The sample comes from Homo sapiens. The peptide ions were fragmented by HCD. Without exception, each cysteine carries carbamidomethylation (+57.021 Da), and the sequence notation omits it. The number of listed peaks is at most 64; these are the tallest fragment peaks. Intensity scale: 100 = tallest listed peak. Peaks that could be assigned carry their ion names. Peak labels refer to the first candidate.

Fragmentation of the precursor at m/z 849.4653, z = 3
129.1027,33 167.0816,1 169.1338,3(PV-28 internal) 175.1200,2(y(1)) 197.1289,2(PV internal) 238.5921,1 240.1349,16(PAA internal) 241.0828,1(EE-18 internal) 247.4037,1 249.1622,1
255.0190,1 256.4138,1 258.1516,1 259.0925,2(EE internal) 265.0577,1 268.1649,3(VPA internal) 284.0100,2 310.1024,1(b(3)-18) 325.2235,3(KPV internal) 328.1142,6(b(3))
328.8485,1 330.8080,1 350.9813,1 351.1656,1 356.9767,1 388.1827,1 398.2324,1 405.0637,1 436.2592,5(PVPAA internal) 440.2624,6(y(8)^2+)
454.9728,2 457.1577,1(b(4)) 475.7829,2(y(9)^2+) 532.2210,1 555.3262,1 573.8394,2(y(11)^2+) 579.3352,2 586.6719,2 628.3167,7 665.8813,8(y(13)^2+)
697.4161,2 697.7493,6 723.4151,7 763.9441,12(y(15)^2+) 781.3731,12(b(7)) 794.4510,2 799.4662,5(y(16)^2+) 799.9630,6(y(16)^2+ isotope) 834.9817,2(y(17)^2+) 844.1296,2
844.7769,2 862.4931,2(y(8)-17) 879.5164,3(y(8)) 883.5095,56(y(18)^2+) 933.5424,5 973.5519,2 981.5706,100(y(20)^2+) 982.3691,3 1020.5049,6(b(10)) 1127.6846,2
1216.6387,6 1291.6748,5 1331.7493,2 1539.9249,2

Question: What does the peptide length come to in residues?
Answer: A total of 25 residues.

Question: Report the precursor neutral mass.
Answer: The m/z less the proton mass (1.00728), all multiplied by 3, is 2545.374 Da.

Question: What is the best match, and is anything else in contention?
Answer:
  [Gln->pyro-Glu]-QSEEKPVPAAPVPSPVAPAPVPSRR [very strong, 99%]

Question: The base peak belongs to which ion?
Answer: At m/z 981.5706 the ion is y(20)^2+, which denotes the last 20 residues (PVPAAPVPSPVAPAPVPSRR), charge 2+.

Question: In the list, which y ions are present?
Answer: y1, y8, y9, y11, y13, y15, y16, y17, y18 and y20.